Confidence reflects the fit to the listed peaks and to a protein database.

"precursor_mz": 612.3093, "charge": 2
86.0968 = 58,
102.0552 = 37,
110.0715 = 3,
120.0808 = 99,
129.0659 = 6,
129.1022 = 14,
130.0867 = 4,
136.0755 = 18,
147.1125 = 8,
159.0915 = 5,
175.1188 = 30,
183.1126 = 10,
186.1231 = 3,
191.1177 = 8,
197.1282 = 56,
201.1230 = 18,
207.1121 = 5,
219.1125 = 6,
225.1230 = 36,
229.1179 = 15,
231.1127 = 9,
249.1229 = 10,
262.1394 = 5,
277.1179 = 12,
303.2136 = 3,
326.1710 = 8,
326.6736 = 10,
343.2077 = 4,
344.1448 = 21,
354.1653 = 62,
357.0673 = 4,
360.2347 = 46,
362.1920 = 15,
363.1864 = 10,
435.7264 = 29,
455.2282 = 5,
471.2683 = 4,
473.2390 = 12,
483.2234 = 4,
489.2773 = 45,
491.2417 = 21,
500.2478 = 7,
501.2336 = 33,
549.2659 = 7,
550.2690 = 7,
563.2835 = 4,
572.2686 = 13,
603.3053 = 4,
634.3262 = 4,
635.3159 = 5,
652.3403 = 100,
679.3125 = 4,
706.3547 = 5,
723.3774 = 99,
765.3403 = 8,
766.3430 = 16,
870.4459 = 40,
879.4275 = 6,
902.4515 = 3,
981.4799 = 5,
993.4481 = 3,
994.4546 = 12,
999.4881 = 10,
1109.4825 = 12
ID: [-17.0265]-QIEFAYEGKR, probability 0.90
Calculated monoisotopic mass: 1222.5982 Da | Mass error: +4.7 ppm | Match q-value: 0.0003 | Taxon: Segatella baroniae | Neutral mass: 1222.604 Da | Order not shown by the fragments: Q1-I2
Assignments: 175.1188 y1, 303.2136 y2, 360.2347 y3, 489.2773 y4, 652.3403 y5, 326.6736 y5(2+), 723.3774 y6, 362.1920 y6(2+), 870.4459 y7, 435.7264 y7(2+), 999.4881 y8, 500.2478 y8(2+), 225.1230 b2, 354.1653 b3, 501.2336 b4, 572.2686 b5, 343.2077 y3-NH3, 471.2683 y4-H2O, 634.3262 y5-H2O, 635.3159 y5-NH3, 706.3547 y6-NH3, 981.4799 y8-H2O, 491.2417 y8-H2O(2+), 207.1121 b2-H2O, 483.2234 b4-H2O, 197.1282 a2, 326.1710 a3, 473.2390 a4, 603.3053 precursor-H2O(2+), 186.1231 internal GK, 191.1177 internal FA-CO, 219.1125 internal FA, 249.1229 internal EF-CO, 277.1179 internal EF, 86.0968 imm. L/I, 102.0552 imm. E, 120.0808 imm. F, 136.0755 imm. Y
Another precursor seems to contribute: LDDLSEWTDK (2+, m/z 611.29): 147.1125 y1, 229.1179 b2, 262.1394 y2, 344.1448 b3, 363.1864 y3, 549.2659 y4, 765.3403 y6, 993.4481 y8

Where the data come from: Species of origin: Segatella baroniae B14. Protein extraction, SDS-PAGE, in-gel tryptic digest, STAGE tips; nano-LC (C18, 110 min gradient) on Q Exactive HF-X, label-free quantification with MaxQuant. Recorded for this sample: strain: B14; material: cells; medium: M2-B. Cleaved with trypsin. Dissociation method: HCD.